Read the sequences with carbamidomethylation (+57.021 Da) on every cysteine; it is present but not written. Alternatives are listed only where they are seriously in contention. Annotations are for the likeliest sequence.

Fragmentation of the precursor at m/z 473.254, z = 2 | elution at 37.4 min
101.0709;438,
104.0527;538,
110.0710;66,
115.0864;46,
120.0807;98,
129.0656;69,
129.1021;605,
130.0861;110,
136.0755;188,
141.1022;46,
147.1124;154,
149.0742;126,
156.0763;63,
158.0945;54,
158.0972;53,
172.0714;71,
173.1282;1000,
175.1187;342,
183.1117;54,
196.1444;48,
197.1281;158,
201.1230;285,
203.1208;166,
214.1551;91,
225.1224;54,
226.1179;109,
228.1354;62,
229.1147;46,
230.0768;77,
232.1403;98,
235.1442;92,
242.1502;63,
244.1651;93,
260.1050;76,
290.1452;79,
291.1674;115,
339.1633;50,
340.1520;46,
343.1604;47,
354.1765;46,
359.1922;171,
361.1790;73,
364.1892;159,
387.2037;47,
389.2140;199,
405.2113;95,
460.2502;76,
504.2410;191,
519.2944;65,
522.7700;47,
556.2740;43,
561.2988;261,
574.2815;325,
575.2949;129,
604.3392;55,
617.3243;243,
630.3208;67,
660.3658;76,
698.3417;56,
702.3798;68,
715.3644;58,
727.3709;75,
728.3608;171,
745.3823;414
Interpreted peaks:
mz,ion
101.0709,Q immonium
158.0945,y1-NH3
173.1282,a2
175.1187,y1
183.1117,b2-H2O
201.1230,b2
290.1452,y2
364.1892,y6-H2O++
389.2140,y3
504.2410,y4
617.3243,y5
727.3709,y6-H2O
728.3608,y6-NH3
745.3823,y6
Best match: TVQLDVDR 99%
PTMs: none
Formula: C39H68N12O15
Intensity explained: 40%
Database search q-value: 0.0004
Protein's organism: Cupriavidus metallidurans
Measured neutral mass: 944.493 Da
Stretches of unproven order: T1-V2
Probable co-eluting peptide: KFEPQQVTVEGR/3 at m/z 473.25, with y2 232.1403, b3 405.2113, y4 460.2502, y5 561.2988, b5 630.3208, y6 660.3658

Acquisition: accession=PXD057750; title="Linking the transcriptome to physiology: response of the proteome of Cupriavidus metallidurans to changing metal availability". The material is from Cupriavidus metallidurans CH34. Proteins were subjected to digestion with trypsin. The measurements used Orbitrap Exploris 480 as the mass spectrometer and HCD for fragmentation.